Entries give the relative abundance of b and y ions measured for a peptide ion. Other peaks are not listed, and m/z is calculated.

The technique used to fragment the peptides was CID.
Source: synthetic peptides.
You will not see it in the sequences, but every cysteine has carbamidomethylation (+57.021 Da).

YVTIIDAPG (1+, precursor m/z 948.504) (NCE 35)
(477.271 : 1) (b4)
(590.355 : 5) (b5)
(705.382 : 7) (b6)
(776.419 : 100) (b7)
(873.472 : 5) (b8)

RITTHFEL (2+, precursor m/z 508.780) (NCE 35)
(261.145 : 1) (y2)
(305.177 : 16) (b5++)
(371.240 : 1) (b3)
(378.711 : 22) (b6++)
(408.213 : 5) (y3)
(443.233 : 100) (b7++)
(472.288 : 4) (b4)
(545.272 : 2) (y4)
(609.347 : 30) (b5)
(756.415 : 12) (b6)

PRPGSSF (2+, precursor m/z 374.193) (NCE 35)
(166.086 : 45) (y1)
(253.118 : 52) (y2)
(254.161 : 100) (b2)
(291.653 : 15) (b6++)
(340.150 : 1) (y3)
(351.214 : 11) (b3)
(408.235 : 5) (b4)
(494.225 : 80) (y5)
(495.267 : 35) (b5)
(582.299 : 64) (b6)
(650.326 : 2) (y6)

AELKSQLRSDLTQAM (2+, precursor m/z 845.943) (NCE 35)
(314.171 : 3) (b3)
(349.154 : 4) (y3)
(385.724 : 3) (b7++)
(442.266 : 6) (b4)
(450.202 : 6) (y4)
(461.227 : 1) (y8++)
(507.291 : 3) (b9++)
(517.769 : 3) (y9++)
(529.298 : 9) (b5)
(563.286 : 12) (y5)
(564.804 : 5) (b10++)
(581.798 : 10) (y10++)
(621.346 : 9) (b11++)
(625.314 : 4) (y11++)
(657.357 : 10) (b6)
(671.870 : 27) (b12++)
(678.313 : 6) (y6)
(689.361 : 24) (y12++)
(735.899 : 58) (b13++)
(745.903 : 76) (y13++)
(765.345 : 5) (y7)
(770.441 : 13) (b7)
(771.418 : 100) (b14++)
(810.425 : 13) (y14++)
(921.446 : 18) (y8)
(926.542 : 18) (b8)
(1013.574 : 6) (b9)
(1034.530 : 12) (y9)
(1128.601 : 35) (b10)
(1162.589 : 10) (y10)
(1241.685 : 33) (b11)
(1249.620 : 45) (y11)
(1342.733 : 17) (b12)
(1377.715 : 6) (y12)
(1470.791 : 1) (b13)

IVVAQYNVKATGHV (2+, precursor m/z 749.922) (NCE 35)
(213.160 : 2) (b2)
(255.145 : 3) (y2)
(312.167 : 14) (y3)
(383.265 : 6) (b4)
(413.214 : 7) (y4)
(484.251 : 14) (y5)
(494.764 : 2) (y9++)
(511.324 : 6) (b5)
(558.793 : 8) (y10++)
(594.312 : 56) (y11++)
(612.346 : 22) (y6)
(643.846 : 100) (y12++)
(674.387 : 11) (b6)
(691.383 : 53) (b13++)
(693.380 : 15) (y13++)
(711.415 : 11) (y7)
(788.430 : 4) (b7)
(825.458 : 30) (y8)
(887.499 : 13) (b8)
(988.521 : 49) (y9)
(1015.594 : 3) (b9)
(1086.631 : 8) (b10)
(1116.580 : 22) (y10)
(1187.678 : 32) (b11)
(1244.700 : 7) (b12)
(1286.685 : 12) (y12)

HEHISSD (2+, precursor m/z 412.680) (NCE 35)
(134.045 : 6) (y1)
(221.077 : 30) (y2)
(259.130 : 7) (b4++)
(267.109 : 5) (b2)
(279.630 : 4) (y5++)
(302.646 : 39) (b5++)
(308.109 : 19) (y3)
(346.162 : 44) (b6++)
(404.168 : 100) (b3)
(421.193 : 1) (y4)
(517.252 : 56) (b4)
(558.252 : 2) (y5)
(604.284 : 38) (b5)
(687.294 : 5) (y6)
(691.316 : 3) (b6)

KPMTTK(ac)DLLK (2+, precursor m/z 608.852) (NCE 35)
(226.155 : 8) (b2)
(260.197 : 6) (y2)
(329.710 : 3) (y5++)
(357.195 : 6) (b3)
(373.281 : 32) (y3)
(422.715 : 3) (b7++)
(458.243 : 4) (b4)
(479.257 : 3) (b8++)
(488.308 : 6) (y4)
(496.278 : 4) (y8++)
(535.799 : 17) (b9++)
(544.805 : 100) (y9++)
(559.291 : 2) (b5)
(658.413 : 6) (y5)
(729.396 : 3) (b6)
(759.461 : 14) (y6)
(844.423 : 56) (b7)
(860.509 : 40) (y7)
(957.507 : 19) (b8)
(991.549 : 39) (y8)
(1070.591 : 37) (b9)
(1088.602 : 70) (y9)